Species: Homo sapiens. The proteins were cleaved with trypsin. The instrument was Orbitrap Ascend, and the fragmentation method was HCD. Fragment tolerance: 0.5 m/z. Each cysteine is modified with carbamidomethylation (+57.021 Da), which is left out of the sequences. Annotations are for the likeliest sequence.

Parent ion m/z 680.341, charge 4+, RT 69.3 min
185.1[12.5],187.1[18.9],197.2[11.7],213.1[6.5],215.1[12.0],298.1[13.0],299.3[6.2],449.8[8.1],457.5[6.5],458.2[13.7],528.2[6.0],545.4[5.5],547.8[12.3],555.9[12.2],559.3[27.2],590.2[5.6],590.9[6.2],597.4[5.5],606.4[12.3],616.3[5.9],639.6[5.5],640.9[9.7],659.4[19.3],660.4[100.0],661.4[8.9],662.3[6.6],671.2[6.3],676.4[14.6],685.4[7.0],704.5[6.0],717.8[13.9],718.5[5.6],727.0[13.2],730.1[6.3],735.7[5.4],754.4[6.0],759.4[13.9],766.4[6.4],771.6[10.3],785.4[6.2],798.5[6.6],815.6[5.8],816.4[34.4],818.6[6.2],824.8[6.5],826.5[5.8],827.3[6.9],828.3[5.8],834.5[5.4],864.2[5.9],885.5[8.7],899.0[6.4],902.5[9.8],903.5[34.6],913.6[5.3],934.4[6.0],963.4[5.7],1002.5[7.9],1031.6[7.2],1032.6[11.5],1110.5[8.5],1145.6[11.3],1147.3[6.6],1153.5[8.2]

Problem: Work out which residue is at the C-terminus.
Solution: Arginine (R).

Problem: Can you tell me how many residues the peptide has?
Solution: 25 residues.

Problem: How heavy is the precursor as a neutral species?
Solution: Result 2717.335 Da; calc: (m/z − 1.00728) × 4.

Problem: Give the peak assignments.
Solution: y(1)+ +R[Label:13C(6)15N(4)] (185.1) | y(3)+ +CL (458.2) | y(4)+ +T (559.3) | y(5)+ +T (660.4) | y(6)+ +V (759.4) | y(7)+ +G (816.4) | y(8)+ +S (903.5) | y(21)++ (1153.5) | b(2)+ +LT (215.1) | y(7)-H2O+ (798.5) | y(8)-H2O+ (885.5) | b(2)-H2O+ (197.2) | b(6)-H2O+ (659.4) | a(2)+ (187.1) | y(2)+ or b(3)-H2O+ (298.1) | y(5)+ 13C (661.4)

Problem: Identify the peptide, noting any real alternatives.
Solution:
* LTTPTYGDLNHLVSATMSGVTTCLR[Label:13C(6)15N(4)] - very strong

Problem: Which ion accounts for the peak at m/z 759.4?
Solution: Peak at m/z 759.4, assigned y(6)+: the last 6 residues (VTTCLR), charge 1+.

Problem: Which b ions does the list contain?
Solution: b2.